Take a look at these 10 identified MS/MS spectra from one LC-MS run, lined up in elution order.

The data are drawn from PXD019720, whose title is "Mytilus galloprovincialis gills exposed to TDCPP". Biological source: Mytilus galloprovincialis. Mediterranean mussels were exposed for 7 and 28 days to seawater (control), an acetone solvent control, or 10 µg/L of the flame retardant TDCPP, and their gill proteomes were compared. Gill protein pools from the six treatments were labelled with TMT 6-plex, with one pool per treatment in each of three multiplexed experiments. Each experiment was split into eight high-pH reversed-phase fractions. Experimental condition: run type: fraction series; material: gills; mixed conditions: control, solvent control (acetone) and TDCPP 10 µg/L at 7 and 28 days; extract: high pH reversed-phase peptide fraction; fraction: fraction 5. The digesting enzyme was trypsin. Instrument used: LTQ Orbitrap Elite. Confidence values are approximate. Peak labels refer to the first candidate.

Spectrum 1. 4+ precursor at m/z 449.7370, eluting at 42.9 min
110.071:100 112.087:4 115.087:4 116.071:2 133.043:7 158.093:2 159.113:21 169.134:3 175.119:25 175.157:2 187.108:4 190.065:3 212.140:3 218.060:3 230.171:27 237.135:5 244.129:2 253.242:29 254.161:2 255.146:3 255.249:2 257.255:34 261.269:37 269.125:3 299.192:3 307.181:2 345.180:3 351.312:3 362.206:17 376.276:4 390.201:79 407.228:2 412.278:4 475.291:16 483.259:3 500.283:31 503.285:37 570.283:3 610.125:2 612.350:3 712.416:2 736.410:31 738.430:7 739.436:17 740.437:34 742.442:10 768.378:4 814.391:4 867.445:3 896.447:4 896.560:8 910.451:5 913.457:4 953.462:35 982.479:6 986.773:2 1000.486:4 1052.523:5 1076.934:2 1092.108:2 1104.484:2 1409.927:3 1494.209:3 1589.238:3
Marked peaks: 110.071 = Imm-H, 112.087 = Imm-R-NH3, 133.043 = Imm-C(cam), 158.093 = y1-NH3+, 159.113 = internal-SV-CO, 175.119 = y1+, 187.108 = internal-SV, 190.065 = internal-GC[+57.0215]-CO, 218.060 = internal-GC[+57.0215], 230.171 = tag ion, 244.129 = internal-SVG, 254.161 = internal-PR, 362.206 = a1+, 390.201 = b1+, 475.291 = a2+, 483.259 = y4-NH3+, 500.283 = y4+, 503.285 = b2+, 570.283 = y10-NH3++, 612.350 = a3+, 736.410 = y6-NH3+, 896.447 = y7-NH3+, 953.462 = y8-NH3+, 1052.523 = y9-NH3+
ID: [+229.1629]-C[+57.0215]IHSVGC[+57.0215]PRPVER (90%)
Mods: a TMT 6/10/11-plex tag on the N-terminus, carbamidomethylation on C1 and carbamidomethylation on C7
Chemical formula: C72[13C]4H127N24[15N]O21S2
Theoretical neutral mass: 1794.9184 Da
Protein's organism: Mytilus galloprovincialis
Measured neutral mass: 1794.919 Da

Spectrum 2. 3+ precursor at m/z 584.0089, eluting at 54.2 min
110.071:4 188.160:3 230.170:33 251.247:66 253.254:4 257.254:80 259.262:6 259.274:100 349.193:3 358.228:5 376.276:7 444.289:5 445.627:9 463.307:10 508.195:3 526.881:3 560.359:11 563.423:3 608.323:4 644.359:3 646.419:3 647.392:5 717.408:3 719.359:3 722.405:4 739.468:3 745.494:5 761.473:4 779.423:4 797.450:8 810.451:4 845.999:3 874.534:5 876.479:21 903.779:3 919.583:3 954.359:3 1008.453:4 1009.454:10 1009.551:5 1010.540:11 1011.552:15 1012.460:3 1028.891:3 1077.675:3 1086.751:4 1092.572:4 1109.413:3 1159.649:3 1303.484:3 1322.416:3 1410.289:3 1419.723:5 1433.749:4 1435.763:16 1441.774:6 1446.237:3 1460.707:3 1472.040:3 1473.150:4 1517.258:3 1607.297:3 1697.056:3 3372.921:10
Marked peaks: 230.170 = tag ion, 376.276 = y1+, 463.307 = y2+, 644.359 = b8++, 722.405 = y4+, 745.494 = b3+, 779.423 = y5+, 874.534 = b4+, 876.479 = y6+, 1159.649 = b7+
ID: [+229.1629]-AK[+229.1629]SEPGMQSK[+229.1629] (90%)
Mods: a TMT 6/10/11-plex tag on the N-terminus, a TMT 6/10/11-plex tag on K2 and a TMT 6/10/11-plex tag on K10
Chemical formula: C67[13C]12H135N16[15N]3O22S
Theoretical neutral mass: 1749.0063 Da
Protein's organism: Mytilus galloprovincialis
Measured neutral mass: 1749.005 Da

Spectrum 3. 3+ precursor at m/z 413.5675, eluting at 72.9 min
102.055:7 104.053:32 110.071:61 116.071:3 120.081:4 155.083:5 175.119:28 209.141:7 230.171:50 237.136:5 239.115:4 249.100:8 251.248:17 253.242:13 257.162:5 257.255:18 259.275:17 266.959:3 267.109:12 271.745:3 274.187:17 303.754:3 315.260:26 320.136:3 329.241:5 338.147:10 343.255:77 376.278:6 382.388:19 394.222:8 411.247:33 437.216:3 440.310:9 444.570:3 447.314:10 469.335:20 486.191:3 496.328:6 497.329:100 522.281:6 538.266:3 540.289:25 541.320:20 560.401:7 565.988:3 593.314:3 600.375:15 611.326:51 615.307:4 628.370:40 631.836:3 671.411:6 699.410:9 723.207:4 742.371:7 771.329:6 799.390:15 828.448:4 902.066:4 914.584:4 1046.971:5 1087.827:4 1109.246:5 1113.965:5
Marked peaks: 102.055 = Imm-E, 104.053 = Imm-M, 110.071 = Imm-H, 155.083 = internal-PG, 175.119 = y1+, 209.141 = internal-HV-CO, 230.171 = tag ion, 237.136 = internal-HV, 239.115 = internal-EH-CO, 249.100 = internal-EH-H2O, 257.162 = y2-NH3+, 267.109 = internal-EH, 274.187 = y2+, 315.260 = a1+, 320.136 = internal-AEH-H2O, 338.147 = internal-AEH, 343.255 = b1+, 394.222 = y3-NH3+, 411.247 = y3+, 437.216 = internal-AEHV, 440.310 = b2+, 469.335 = a3+, 497.329 = b3+, 522.281 = y4-H2O+, 540.289 = y4+, 593.314 = y5-H2O+, 600.375 = a4+, 611.326 = y5+, 628.370 = b4+, 671.411 = a5+, 699.410 = b5+, 742.371 = y6+, 799.390 = y7+, 828.448 = b6+
ID: [+229.1629]-LPGMAEHVR (99%)
Mods: a TMT 6/10/11-plex tag on the N-terminus
Chemical formula: C51[13C]4H92N15[15N]O14S
Theoretical neutral mass: 1237.6804 Da
Measured neutral mass: 1237.681 Da

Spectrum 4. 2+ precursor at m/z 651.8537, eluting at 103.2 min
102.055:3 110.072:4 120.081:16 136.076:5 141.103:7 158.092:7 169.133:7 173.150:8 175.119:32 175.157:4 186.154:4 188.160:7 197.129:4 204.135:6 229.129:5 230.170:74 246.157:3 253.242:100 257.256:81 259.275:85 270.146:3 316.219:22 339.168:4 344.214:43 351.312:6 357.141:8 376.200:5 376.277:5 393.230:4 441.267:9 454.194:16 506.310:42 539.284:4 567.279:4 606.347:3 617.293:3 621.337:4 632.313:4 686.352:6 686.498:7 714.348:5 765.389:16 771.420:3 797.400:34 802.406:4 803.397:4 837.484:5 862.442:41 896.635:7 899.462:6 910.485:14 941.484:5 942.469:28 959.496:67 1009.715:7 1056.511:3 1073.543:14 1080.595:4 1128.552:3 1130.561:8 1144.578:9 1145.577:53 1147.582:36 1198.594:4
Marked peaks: 120.081 = Imm-F, 158.092 = y1-NH3+, 175.119 = y1+, 229.129 = y2-NH3+, 230.170 = tag ion, 246.157 = y2+, 316.219 = a1+, 339.168 = internal-PPGS, 344.214 = b1+, 357.141 = internal-PGSD, 376.200 = y3-NH3+, 441.267 = b2+, 454.194 = internal-PPGSD, 506.310 = y4+, 567.279 = internal-PPGSDL, 617.293 = internal-PGSDLF, 621.337 = y5+, 765.389 = y7+, 797.400 = b6+, 862.442 = y8+, 910.485 = b7+, 941.484 = y9-H2O+, 942.469 = y9-NH3+, 959.496 = y9+
ID: [+229.1629]-NPPGSDLFAR (99%)
Mods: a TMT 6/10/11-plex tag on the N-terminus
Chemical formula: C55[13C]4H92N15[15N]O17
Theoretical neutral mass: 1301.6931 Da
Protein's organism: Mytilus galloprovincialis
Measured neutral mass: 1301.693 Da

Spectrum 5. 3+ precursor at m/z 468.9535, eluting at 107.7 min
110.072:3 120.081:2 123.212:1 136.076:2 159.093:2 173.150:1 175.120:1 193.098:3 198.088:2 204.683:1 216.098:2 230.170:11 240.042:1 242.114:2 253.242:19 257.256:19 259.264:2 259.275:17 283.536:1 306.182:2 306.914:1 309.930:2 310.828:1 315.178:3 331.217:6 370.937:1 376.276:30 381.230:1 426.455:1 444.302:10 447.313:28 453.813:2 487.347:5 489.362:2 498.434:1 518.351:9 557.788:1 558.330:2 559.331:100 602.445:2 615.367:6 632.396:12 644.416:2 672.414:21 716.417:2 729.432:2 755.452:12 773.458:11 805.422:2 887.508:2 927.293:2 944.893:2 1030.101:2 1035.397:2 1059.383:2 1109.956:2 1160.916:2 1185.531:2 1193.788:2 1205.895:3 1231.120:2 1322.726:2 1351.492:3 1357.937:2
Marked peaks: 198.088 = internal-TN-H2O, 216.098 = internal-TN, 230.170 = tag ion, 331.217 = b1+, 376.276 = y1+, 444.302 = b2+, 447.313 = y2+, 518.351 = y3+, 559.331 = b3+, 615.367 = y4-NH3+, 632.396 = y4+, 644.416 = a4+, 672.414 = b4+, 716.417 = y5-NH3+, 755.452 = b5-H2O+, 773.458 = b5+, 887.508 = b6+
ID: [+229.1629]-TLDLTNAAK[+229.1629] (99%)
Mods: a TMT 6/10/11-plex tag on the N-terminus and a TMT 6/10/11-plex tag on K9
Chemical formula: C56[13C]8H111N13[15N]2O19
Theoretical neutral mass: 1403.8390 Da
Protein's organism: Mytilus galloprovincialis
Measured neutral mass: 1403.839 Da

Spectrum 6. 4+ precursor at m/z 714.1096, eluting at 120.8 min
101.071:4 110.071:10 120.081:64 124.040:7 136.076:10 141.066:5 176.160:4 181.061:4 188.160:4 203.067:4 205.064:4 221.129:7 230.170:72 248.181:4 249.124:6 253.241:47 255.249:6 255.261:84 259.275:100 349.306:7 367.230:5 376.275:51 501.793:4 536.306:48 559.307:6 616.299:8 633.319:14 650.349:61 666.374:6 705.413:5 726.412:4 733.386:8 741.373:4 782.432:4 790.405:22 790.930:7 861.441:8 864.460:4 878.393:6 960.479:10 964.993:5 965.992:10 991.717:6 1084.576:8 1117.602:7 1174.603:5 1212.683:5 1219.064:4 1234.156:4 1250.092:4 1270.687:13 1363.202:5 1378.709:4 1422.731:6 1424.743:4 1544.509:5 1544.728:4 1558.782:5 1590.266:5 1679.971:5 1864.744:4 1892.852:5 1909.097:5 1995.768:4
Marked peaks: 110.071 = Imm-H, 120.081 = Imm-F, 136.076 = Imm-Y, 230.170 = tag ion, 367.230 = b1+, 376.275 = y1+, 501.793 = b4++, 536.306 = y2+, 559.307 = b5++, 633.319 = y3-NH3+, 650.349 = y3+, 666.374 = b7++, 733.386 = y4-CH4SO+, 790.405 = y5-CH4SO+, 861.441 = y6-CH4SO+, 964.993 = b12++, 1117.602 = b5+, 1212.683 = b6-H2O+
ID: [+229.1629]-HYK[+229.1629]DDLTFTFSDAGM[+15.9949]NC[+57.0215]K[+229.1629] (90%)
Mods: a TMT 6/10/11-plex tag on the N-terminus, a TMT 6/10/11-plex tag on K3, oxidation on M15, carbamidomethylation on C17 and a TMT 6/10/11-plex tag on K18
Chemical formula: C117[13C]12H196N27[15N]3O38S2
Theoretical neutral mass: 2852.4082 Da
Protein's organism: Mytilus galloprovincialis
Measured neutral mass: 2852.409 Da

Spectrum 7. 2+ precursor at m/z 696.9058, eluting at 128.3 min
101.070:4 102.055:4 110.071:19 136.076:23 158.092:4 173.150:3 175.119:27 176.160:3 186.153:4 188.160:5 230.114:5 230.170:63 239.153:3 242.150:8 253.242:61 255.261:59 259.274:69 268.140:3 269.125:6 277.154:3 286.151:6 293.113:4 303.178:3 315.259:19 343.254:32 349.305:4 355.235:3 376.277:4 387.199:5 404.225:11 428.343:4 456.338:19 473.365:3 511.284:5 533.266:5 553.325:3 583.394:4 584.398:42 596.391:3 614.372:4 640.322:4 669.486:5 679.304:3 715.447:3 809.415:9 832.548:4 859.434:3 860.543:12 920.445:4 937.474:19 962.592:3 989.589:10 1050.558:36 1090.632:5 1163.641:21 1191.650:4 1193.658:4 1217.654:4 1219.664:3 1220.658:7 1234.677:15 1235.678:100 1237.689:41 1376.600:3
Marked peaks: 101.070 = Imm-Q, 102.055 = Imm-E, 136.076 = Imm-Y, 158.092 = y1-NH3+, 175.119 = y1+, 230.170 = tag ion, 286.151 = y2-NH3+, 303.178 = y2+, 315.259 = a1+, 343.254 = b1+, 355.235 = internal-IQL, 387.199 = y3-NH3+, 404.225 = y3+, 428.343 = a2+, 456.338 = b2+, 533.266 = y4+, 584.398 = b3+, 679.304 = y5-NH3+, 809.415 = y6+, 832.548 = a5+, 860.543 = b5+, 920.445 = y7-NH3+, 937.474 = y7+, 989.589 = b6+, 1050.558 = y8+, 1090.632 = b7+
ID: [+229.1629]-LIQLYETQR (99%)
Mods: a TMT 6/10/11-plex tag on the N-terminus
Chemical formula: C60[13C]4H106N15[15N]O18
Theoretical neutral mass: 1391.7976 Da
Measured neutral mass: 1391.797 Da

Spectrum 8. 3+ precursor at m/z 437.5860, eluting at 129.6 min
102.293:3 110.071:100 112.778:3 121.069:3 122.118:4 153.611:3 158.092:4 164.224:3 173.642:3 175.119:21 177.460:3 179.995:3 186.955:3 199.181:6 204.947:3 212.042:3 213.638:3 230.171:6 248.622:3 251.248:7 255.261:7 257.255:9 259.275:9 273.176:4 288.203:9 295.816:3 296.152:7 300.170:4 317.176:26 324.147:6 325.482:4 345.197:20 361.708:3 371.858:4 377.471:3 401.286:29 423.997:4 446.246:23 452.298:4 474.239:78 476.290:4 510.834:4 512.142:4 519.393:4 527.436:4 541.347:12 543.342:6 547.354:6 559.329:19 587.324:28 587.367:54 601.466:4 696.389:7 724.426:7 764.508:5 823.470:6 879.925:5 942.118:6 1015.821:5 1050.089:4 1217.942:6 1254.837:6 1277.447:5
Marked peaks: 110.071 = Imm-H, 158.092 = y1-NH3+, 175.119 = y1+, 230.171 = tag ion, 288.203 = y2+, 296.152 = internal-HW-CO, 300.170 = internal-WL, 324.147 = internal-HW, 345.197 = b1+, 401.286 = y3+, 446.246 = a2+, 474.239 = b2+, 559.329 = a3+, 587.324 = b3+, 587.367 = y4+, 724.426 = y5+
ID: [+229.1629]-DEIHWLLR (99%)
Mods: a TMT 6/10/11-plex tag on the N-terminus
Chemical formula: C58[13C]4H96N15[15N]O15
Theoretical neutral mass: 1309.7346 Da
Measured neutral mass: 1309.736 Da

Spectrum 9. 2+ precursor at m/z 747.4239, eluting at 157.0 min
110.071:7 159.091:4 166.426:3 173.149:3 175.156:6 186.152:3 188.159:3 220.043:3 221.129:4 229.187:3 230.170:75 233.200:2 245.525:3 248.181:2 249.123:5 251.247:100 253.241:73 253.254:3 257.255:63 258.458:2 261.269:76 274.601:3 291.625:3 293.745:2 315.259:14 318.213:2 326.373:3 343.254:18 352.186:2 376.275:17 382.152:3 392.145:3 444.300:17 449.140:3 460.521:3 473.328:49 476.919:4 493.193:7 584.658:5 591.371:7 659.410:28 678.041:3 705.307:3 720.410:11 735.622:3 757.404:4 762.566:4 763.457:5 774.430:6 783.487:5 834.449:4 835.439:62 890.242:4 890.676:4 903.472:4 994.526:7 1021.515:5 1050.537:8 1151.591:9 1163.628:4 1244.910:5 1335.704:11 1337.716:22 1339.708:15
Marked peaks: 159.091 = Imm-W, 230.170 = tag ion, 315.259 = a1+, 343.254 = b1+, 376.275 = y1+, 392.145 = internal-FED, 444.300 = b2+, 473.328 = y2+, 493.193 = internal-TFED, 591.371 = b3+, 659.410 = y3+, 720.410 = b4+, 757.404 = y4-NH3+, 774.430 = y4+, 835.439 = b5+, 903.472 = y5+, 1021.515 = b6+, 1050.537 = y6+, 1151.591 = y7+
ID: [+229.1629]-ITFEDWPK[+229.1629] (99%)
Mods: a TMT 6/10/11-plex tag on the N-terminus and a TMT 6/10/11-plex tag on K8
Chemical formula: C66[13C]8H110N12[15N]2O18
Theoretical neutral mass: 1492.8332 Da
Protein's organism: Mytilus galloprovincialis
Measured neutral mass: 1492.833 Da

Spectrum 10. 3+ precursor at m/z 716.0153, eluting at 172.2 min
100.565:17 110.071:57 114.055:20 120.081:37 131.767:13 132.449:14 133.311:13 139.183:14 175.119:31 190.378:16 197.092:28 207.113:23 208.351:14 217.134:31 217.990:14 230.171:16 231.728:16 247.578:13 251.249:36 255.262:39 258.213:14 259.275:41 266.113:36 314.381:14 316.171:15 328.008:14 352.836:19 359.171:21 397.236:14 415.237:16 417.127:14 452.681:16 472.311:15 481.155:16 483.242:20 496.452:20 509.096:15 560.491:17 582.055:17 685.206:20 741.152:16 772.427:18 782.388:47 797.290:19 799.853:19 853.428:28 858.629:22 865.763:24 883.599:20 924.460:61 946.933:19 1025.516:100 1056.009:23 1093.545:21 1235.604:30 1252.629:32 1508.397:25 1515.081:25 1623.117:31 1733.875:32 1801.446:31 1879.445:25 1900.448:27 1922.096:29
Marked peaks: 110.071 = Imm-H, 114.055 = b1+, 120.081 = Imm-F, 175.119 = y1+, 197.092 = b2-H2O+, 359.171 = internal-NPF, 483.242 = y4+, 782.388 = y7+, 853.428 = y8+, 924.460 = y9+, 1025.516 = y10+, 1235.604 = y12-NH3+, 1252.629 = y12+
ID: [+42.0106]-ATSFSNPFNLTAAGELGNHR (90%)
Mods: acetylation on the N-terminus
Chemical formula: C93H140N28O31
Theoretical neutral mass: 2145.0239 Da
Protein's organism: Mytilus galloprovincialis
Measured neutral mass: 2145.024 Da